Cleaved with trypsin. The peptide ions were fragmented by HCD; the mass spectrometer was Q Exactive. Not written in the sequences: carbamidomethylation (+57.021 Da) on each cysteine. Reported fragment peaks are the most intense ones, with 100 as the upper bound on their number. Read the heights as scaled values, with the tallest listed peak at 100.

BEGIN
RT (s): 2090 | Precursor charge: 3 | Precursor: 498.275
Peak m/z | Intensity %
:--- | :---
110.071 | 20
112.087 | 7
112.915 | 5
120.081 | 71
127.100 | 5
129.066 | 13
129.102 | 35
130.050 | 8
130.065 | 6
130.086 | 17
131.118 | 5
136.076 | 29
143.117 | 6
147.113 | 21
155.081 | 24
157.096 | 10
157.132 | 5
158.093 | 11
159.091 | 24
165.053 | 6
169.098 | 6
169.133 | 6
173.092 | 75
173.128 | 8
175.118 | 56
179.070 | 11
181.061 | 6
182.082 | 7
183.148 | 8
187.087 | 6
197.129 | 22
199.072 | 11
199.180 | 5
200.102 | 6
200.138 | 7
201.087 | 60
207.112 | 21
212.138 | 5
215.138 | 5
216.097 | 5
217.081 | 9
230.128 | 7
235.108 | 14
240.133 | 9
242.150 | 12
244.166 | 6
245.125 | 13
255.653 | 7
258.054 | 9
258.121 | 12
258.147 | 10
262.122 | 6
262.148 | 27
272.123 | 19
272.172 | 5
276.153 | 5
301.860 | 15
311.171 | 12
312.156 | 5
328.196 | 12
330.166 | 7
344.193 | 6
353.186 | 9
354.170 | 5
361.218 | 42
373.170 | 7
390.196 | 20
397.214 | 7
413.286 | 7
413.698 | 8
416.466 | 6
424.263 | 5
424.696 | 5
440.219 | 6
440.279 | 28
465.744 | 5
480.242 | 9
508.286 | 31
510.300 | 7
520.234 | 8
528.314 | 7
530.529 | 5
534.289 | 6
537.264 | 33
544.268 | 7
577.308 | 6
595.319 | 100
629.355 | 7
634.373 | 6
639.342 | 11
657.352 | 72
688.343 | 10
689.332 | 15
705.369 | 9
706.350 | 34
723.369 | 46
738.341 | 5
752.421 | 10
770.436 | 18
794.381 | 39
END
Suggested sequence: KAQISELQSFVSR (confident, 99%)
Chemical formula: C65H109N19O21 | Share of listed intensity explained: 47% | Cleavages seen: 10 of 12 | Measured neutral mass: 1491.803 Da
Peak identities: 175.118 (y1), 262.148 (y2), 361.218 (y3), 508.286 (y4), 595.319 (y5), 723.369 (y6), 200.138 (b2), 328.196 (b3), 528.314 (b5), 657.352 (b6), 770.436 (b7), 158.093 (y1-NH3), 245.125 (y2-NH3), 344.193 (y3-NH3), 577.308 (y5-H2O), 705.369 (y6-H2O), 706.350 (y6-NH3), 353.186 (y6-H2O²⁺), 311.171 (b3-NH3), 212.138 (b4-H2O²⁺), 510.300 (b5-H2O), 255.653 (b5-H2O²⁺), 639.342 (b6-H2O), 752.421 (b7-H2O), 629.355 (a6), 199.072 (internal SE-H2O), 200.102 (internal AQ), 207.112 (internal SF-CO), 216.097 (internal QS), 217.081 (internal SE), 235.108 (internal SF), 242.150 (internal QI), 312.156 (internal ISE-H2O), 330.166 (internal ISE), 112.087 (immonium R-NH3), 120.081 (immonium F)